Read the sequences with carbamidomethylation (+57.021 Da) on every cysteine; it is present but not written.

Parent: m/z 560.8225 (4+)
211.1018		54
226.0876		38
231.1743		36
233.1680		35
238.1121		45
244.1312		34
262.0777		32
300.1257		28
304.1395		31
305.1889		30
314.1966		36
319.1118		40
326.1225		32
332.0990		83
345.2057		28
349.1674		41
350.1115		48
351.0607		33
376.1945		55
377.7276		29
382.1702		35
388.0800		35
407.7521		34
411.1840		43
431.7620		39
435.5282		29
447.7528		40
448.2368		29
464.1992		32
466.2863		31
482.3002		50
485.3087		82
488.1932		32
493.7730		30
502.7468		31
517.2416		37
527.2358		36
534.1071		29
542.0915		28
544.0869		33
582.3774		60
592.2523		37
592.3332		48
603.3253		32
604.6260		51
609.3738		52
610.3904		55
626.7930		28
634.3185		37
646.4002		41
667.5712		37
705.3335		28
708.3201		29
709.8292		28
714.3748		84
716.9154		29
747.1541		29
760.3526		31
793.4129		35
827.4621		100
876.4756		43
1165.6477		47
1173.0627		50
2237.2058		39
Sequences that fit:
- RILPEIASTYGVLLNDPQLK (60%)
Explained peaks:
mz,ion
485.3087,y4
714.3748,y6
827.4621,y7
609.3738,b5
305.1889,b5^2
431.7620,b8-H2O^2
592.3332,b11-H2O^2

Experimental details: Sample species: Saccharomyces cerevisiae. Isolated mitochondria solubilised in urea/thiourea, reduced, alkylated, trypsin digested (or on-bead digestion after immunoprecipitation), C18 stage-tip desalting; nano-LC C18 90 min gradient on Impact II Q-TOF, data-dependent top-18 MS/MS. The proteins were cleaved with trypsin. Spectra from impact II. The software merged each recognised isotope cluster into one peak at charge 1.